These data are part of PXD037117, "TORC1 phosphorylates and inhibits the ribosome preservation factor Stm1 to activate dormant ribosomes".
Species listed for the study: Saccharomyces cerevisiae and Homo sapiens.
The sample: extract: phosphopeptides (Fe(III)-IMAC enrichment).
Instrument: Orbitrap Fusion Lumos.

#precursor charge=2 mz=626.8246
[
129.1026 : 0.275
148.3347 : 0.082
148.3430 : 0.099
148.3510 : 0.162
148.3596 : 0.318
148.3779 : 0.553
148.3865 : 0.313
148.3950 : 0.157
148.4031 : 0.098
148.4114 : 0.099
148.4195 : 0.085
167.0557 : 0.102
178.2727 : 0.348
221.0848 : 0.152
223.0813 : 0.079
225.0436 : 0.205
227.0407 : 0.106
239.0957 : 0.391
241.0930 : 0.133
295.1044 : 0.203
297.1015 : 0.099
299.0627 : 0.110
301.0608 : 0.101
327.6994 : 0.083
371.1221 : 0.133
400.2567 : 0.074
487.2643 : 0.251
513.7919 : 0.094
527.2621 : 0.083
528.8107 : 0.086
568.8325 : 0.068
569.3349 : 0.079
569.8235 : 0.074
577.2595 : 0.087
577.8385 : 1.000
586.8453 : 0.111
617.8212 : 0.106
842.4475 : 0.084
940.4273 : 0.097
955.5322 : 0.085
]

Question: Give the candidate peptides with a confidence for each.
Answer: KALSKAS[Phospho]PNTR (95%)

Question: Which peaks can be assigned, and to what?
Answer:
* 577.8385 = precursor-H3PO4^2
* 487.2643 = y4
* 617.8212 = precursor-H2O^2
* 940.4273 = y8
* 513.7919 = y10-H3PO4^2
* 955.5322 = y9-H3PO4
* 842.4475 = y8-H3PO4
* 527.2621 = y9^2
* 400.2567 = b4

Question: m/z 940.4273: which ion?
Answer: m/z: 940.4273 | Ion: y8 | Description: the last 8 residues (SKASPNTR), charge 1+

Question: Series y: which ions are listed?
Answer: y4, y8 and y9.

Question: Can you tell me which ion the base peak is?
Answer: m/z 577.8385, ion precursor-H3PO4^2, the whole peptide after loss of phosphoric acid.

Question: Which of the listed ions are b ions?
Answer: b4.